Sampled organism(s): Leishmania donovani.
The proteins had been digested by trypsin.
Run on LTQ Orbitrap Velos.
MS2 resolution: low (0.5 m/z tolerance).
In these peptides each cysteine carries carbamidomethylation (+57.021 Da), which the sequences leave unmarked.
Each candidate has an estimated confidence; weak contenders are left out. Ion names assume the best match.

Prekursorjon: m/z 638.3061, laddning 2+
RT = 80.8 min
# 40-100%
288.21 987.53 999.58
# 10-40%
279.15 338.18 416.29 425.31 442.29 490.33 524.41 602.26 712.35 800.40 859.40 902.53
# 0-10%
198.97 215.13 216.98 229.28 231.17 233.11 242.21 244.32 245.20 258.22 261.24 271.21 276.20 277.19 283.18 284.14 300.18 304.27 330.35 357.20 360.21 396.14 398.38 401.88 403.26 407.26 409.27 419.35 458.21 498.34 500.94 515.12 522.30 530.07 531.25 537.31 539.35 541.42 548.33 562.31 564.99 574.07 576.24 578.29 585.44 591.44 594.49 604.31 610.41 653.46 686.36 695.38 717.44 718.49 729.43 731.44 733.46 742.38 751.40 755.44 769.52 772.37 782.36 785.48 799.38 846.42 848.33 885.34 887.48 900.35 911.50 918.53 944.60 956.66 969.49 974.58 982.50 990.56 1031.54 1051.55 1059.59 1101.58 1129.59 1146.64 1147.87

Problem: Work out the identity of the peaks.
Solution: 271.21 [y2-NH3] | 288.21 [y2] | 407.26 [y3-H2O] | 425.31 [y3] | 458.21 [b5-H2O] | 524.41 [y4] | 653.46 [y5] | 800.40 [y6] | 887.48 [y7] | 944.60 [y8] | 1059.59 [y9] | 1101.58 [b10]

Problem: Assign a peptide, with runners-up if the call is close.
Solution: {"SEDGSFEVHLR": "almost certain, 99%"}